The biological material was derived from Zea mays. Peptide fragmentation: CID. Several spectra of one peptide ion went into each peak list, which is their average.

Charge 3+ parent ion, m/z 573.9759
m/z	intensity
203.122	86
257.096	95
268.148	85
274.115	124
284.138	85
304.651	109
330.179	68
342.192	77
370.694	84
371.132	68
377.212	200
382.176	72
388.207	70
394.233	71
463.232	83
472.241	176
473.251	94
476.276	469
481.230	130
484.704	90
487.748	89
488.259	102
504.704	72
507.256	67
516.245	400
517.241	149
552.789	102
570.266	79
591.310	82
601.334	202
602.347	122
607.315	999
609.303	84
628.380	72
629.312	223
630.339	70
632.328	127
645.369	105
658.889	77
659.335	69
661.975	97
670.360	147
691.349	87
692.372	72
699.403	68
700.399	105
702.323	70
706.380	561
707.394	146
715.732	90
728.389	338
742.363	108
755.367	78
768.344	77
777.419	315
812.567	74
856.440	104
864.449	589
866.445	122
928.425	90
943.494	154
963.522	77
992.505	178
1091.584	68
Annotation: {"b2": 274.115, "int. VMV": 330.179, "int. ELV": 342.192, "y3": 377.212, "y4": 476.276, "y9-H2O^2": 487.748, "b4": 516.245, "b4 13C": 517.241, "a5": 601.334, "a5 13C": 602.347, "y5": 607.315, "b5": 629.312, "a6": 700.399, "y6": 706.380, "y6 13C": 707.394, "b6": 728.389, "y7": 777.419, "b7": 856.440, "y8": 864.449, "b8": 943.494, "y9": 992.505, "y10": 1091.584}
Peptide call: LC[+57.0215]LELVQSAVMVTTR
Confidence in the match: 0.99
Mods: carbamidomethylation on C2
Molecular formula: C73H130N20O23S2
Bond coverage: 10 of 14